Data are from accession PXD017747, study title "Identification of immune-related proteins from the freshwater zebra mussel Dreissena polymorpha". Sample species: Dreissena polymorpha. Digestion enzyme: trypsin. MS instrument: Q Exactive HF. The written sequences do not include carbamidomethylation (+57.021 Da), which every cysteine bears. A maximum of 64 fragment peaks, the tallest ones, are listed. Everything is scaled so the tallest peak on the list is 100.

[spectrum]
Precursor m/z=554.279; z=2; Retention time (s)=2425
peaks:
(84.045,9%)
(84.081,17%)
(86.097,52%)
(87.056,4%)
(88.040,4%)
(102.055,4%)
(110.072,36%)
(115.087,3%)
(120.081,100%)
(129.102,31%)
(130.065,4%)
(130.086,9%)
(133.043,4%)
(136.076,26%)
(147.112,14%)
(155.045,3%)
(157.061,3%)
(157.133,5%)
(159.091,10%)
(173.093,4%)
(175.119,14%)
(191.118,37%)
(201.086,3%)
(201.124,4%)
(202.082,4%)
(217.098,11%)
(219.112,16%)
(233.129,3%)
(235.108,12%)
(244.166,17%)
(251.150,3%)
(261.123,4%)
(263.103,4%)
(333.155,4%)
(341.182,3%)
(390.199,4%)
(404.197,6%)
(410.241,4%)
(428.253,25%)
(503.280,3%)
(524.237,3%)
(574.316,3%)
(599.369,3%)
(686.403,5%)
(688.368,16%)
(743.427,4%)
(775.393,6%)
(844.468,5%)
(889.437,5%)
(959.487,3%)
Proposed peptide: AFNSPYPSPK
Confidence in the match: 99%
Elemental formula: C52H74N12O15; Theoretical neutral mass: 1106.5397 Da; Share of listed intensity explained: 59%; Measured neutral mass: 1106.543 Da; Stretches of unproven order: A1-F2, P5-Y6, P7-S8
Peaks accounted for: 84.081 = Imm-K-NH3, 87.056 = Imm-N, 120.081 = Imm-F, 129.102 = y1-H2O, 130.086 = y1-NH3, 136.076 = Imm-Y, 147.112 = y1, 191.118 = a2, 202.082 = internal NS, 219.112 = b2, 233.129 = internal PY-CO, 244.166 = y2, 261.123 = internal PY, 333.155 = b3, 410.241 = y4-H2O, 428.253 = y4, 688.368 = y6, 775.393 = y7, 889.437 = y8